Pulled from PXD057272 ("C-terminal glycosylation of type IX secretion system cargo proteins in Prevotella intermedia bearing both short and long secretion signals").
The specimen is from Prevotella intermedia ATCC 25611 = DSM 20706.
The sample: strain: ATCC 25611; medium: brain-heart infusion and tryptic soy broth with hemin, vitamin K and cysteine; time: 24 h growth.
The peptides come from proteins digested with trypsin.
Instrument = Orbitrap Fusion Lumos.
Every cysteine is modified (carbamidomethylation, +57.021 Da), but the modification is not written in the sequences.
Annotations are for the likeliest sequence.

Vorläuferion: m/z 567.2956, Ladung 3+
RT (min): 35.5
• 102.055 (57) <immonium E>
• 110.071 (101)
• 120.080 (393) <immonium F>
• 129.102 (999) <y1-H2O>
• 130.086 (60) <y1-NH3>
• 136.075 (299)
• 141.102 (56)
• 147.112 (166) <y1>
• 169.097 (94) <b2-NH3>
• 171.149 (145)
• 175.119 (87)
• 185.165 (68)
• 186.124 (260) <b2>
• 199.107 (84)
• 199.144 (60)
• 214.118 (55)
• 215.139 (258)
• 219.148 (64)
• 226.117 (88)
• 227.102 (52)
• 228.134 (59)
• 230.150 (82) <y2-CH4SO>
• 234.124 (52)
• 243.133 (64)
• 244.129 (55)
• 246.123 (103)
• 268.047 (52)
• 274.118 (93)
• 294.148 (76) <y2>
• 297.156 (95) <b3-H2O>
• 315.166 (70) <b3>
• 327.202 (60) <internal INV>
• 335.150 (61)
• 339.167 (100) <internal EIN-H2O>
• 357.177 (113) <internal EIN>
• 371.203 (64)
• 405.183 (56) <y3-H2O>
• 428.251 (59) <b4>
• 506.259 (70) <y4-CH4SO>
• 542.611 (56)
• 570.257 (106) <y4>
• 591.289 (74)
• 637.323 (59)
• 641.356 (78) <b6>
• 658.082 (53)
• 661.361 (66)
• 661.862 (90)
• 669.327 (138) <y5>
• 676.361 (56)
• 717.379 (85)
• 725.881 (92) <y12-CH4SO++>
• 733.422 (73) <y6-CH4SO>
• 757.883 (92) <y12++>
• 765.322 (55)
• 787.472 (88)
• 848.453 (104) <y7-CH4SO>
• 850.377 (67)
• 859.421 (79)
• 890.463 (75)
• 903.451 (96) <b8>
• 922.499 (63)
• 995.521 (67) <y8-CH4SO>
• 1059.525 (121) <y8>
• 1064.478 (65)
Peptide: GKEINVFDKVFEM(+15.99)K
P(correct): 99%
Modified residues: oxidation on M13 | Molecular formula: C77H122N18O23S | Calculated mass: 1698.8651 Da | Precursor mass error: -0.1 ppm | Share of listed intensity explained: 55% | Backbone bonds with an ion: 9 of 13 | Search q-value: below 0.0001 | Neutral mass: 1698.865 Da